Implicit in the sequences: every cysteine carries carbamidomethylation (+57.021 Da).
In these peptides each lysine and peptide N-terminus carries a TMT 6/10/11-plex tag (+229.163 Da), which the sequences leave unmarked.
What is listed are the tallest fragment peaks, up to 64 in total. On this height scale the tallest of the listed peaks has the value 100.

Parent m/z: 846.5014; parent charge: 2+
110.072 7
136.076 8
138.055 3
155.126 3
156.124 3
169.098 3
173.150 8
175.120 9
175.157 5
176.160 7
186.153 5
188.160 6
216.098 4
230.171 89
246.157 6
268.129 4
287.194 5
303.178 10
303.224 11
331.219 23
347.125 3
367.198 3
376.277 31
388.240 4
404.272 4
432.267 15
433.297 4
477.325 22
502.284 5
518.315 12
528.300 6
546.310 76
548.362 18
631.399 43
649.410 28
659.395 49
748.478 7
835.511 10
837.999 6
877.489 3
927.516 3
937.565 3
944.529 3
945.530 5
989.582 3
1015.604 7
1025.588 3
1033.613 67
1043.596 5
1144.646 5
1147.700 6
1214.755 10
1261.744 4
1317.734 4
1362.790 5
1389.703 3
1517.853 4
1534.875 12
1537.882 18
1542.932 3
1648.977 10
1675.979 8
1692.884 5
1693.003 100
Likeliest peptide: TTNLPTSVTATK
Match confidence: 0.99
PTMs: only the fixed ones | Error: +0.7 ppm | Share of listed intensity explained: 62% | Bond coverage: 10 of 11 | From protein: Serine/threonine-protein phosphatase 4 regulatory subunit 3B (PPP4R3B, Q5MIZ7) | Protein positions: 807-818 | Organism: Homo sapiens
Peak annotations:
376.277: y(1)
477.325: y(2)
548.362: y(3)
649.410: y(4)
748.478: y(5)
835.511: y(6)
1033.613: y(8)
331.219: b(1)
432.267: b(2)
546.310: b(3)
659.395: b(4)
944.529: b(7)
1043.596: b(8)
1144.646: b(9)
631.399: y(4)-H2O
1015.604: y(8)-H2O
528.300: b(3)-H2O
1025.588: b(8)-H2O
303.224: a(1)
404.272: a(2)
518.315: a(3)
216.098: internal-TN
230.171: cleaved tag

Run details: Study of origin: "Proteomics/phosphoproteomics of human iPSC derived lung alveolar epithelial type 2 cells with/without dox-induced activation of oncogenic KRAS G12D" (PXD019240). The specimen is from Homo sapiens. The sample: strain: iPSC line with NKX2-1 GFP and SFTPC tdTomato reporters; material: iPSC-derived alveolar epithelial type 2 cells; genotype: doxycycline-inducible KRAS G12D in AAVS1; extract: whole proteome; tmt mix: doxycycline vs vehicle. The peptides come from proteins digested with trypsin. Source instrument: Q Exactive HF-X. Peaks come from MaxQuant's processed lists, in which most multiply charged fragments are given as 1+.